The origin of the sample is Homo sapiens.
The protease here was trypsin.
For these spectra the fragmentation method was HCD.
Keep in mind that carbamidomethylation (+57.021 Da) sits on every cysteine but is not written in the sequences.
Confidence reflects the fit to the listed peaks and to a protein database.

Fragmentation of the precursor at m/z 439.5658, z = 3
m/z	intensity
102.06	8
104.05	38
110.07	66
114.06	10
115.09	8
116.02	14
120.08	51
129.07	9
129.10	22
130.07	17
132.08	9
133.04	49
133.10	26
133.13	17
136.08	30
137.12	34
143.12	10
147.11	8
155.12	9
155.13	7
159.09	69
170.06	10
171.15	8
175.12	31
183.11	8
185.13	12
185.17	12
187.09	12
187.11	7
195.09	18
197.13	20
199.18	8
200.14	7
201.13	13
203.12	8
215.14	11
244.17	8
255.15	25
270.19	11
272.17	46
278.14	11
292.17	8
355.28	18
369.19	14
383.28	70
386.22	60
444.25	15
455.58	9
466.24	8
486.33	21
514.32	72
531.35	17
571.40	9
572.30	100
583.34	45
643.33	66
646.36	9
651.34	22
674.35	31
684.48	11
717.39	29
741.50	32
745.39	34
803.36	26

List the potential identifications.
RIIMCAWNPR, 99%

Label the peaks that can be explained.
ion	m/z
y4	572.30
b4	514.32
b3	383.28
imm(W)	159.09
y5	643.33
y3	386.22
imm(C(cam))	133.04
y2	272.17
imm(M)	104.05
b6	745.39
y1	175.12
b5	674.35
a6	717.39
y6	803.36
y2-NH3	255.15
a4	486.33
a3	355.28
y3-NH3	369.19
y4-NH3++	278.14
b2	270.19
b7++	466.24

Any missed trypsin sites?
Yes, 1: after R1.

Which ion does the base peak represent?
Ion: y4. m/z: 572.30. Corresponds to the last 4 residues (WNPR), charge 1+.